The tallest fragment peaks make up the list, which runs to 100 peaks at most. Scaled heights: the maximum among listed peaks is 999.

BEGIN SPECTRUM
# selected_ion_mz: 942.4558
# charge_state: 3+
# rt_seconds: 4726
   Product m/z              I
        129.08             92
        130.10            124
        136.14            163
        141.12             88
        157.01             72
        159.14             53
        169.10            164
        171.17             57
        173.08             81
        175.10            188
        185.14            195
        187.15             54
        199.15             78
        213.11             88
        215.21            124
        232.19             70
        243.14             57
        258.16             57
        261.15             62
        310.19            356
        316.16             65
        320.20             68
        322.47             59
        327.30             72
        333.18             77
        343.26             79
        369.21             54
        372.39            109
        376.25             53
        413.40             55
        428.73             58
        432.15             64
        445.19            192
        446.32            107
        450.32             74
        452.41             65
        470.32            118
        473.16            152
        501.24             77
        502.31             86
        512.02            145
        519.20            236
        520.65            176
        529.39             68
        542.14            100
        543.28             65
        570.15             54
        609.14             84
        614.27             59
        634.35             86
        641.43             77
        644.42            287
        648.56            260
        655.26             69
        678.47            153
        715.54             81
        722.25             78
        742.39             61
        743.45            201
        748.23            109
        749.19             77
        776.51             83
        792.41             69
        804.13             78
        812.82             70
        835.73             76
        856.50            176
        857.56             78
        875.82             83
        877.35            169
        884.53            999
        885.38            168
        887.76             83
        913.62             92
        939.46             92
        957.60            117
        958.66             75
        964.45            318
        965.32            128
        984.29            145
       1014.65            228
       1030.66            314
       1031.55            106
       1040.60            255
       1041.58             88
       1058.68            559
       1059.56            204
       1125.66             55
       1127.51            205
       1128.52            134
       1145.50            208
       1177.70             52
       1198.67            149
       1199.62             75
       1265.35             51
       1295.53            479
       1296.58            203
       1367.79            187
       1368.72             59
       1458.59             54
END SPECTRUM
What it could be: {"YRPNIVITTPPDYPAYSENDWTGR": "firm, 99%"}
Molecular formula: C128H185N33O40; Monoisotopic mass: 2824.3457 Da; Mass error: -0.0 ppm; Cleavages seen: 18 of 23; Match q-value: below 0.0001; Taxon: Mycolicibacterium smegmatis; Observed mass: 2824.346 Da
Fragment annotation: 136.14 [Imm-Y], 159.14 [Imm-W], 175.10 [y1], 215.21 [y2-NH3], 232.19 [y2], 316.16 [y3-NH3], 320.20 [b2], 333.18 [y3], 372.39 [b6++], 501.24 [y4-H2O], 502.31 [y4-NH3], 519.20 [y4], 634.35 [y5], 644.42 [b5], 648.56 [y11++], 743.45 [b6], 748.23 [y6], 856.50 [b7], 857.56 [b7 13C], 877.35 [y7], 884.53 [y15++], 957.60 [b8], 958.66 [b8 13C], 964.45 [y8], 965.32 [y8 13C], 1030.66 [b18-H2O++ or a9], 1040.60 [b9-H2O], 1058.68 [b9], 1059.56 [b9 13C], 1127.51 [y9], 1128.52 [y9 13C], 1198.67 [y10], 1199.62 [y10 13C], 1295.53 [y11], 1296.58 [y11 13C], 1367.79 [b12], 1368.72 [b12 13C], 1458.59 [y12]

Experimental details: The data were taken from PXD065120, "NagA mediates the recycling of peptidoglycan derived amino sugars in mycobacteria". Species of origin: Mycolicibacterium smegmatis. Sample details: material: whole cells; medium: Middlebrook 7H9; time: mid-exponential phase (OD600 0.8); genotype: wild type. Digestion of the proteins employed trypsin. The data come from Orbitrap Fusion. Fragment tolerance: 0.5 m/z.